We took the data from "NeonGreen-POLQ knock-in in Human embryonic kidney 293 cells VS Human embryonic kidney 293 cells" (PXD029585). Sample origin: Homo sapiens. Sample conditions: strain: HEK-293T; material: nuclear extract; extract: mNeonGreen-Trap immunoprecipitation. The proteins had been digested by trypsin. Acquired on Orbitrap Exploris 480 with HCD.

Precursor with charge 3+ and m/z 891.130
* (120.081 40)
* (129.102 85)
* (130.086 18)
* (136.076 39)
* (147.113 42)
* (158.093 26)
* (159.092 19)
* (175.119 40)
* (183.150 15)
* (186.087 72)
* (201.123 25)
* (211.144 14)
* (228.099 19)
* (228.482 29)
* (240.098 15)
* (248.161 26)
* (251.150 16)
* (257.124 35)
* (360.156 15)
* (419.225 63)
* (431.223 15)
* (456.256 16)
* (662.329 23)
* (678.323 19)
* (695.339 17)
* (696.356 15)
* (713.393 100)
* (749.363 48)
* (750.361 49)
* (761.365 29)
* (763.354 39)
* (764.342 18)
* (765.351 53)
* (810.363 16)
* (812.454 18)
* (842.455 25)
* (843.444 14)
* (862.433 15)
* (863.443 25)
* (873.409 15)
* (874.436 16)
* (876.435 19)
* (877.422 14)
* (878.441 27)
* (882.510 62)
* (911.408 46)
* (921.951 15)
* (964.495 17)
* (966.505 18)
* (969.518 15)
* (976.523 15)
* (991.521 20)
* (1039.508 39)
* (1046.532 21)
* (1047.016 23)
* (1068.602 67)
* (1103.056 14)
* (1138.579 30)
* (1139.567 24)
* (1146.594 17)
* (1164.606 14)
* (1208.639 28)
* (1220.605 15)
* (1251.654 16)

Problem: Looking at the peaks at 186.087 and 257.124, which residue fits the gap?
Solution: The observed gap, 71.037, agrees with the residue mass of alanine (A), 71.037.

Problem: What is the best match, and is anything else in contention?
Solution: NAAPILHLSGMDVTIVKTDYEGQAK
Confidence in the match: 99%

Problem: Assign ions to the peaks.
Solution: 129.10 [y1-H2O], 186.09 [b2], 911.41 [y8], 147.11 [y1], 136.08 [immonium Y], 1039.51 [y9], 257.12 [b3], 1138.58 [y10], 158.09 [a2], 201.12 [y2-NH3], 1046.53 [y19(2+)], 678.32 [y6-NH3], 130.09 [y1-NH3], 695.34 [y6], 810.36 [y7], 1251.65 [y11], 240.10 [b3-NH3], 1220.61 [b12], 1103.06 [y20(2+)]

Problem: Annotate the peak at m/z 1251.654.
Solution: The ion observed at m/z 1251.654 is y11. It represents the last 11 residues (IVKTDYEGQAK), charge 1+.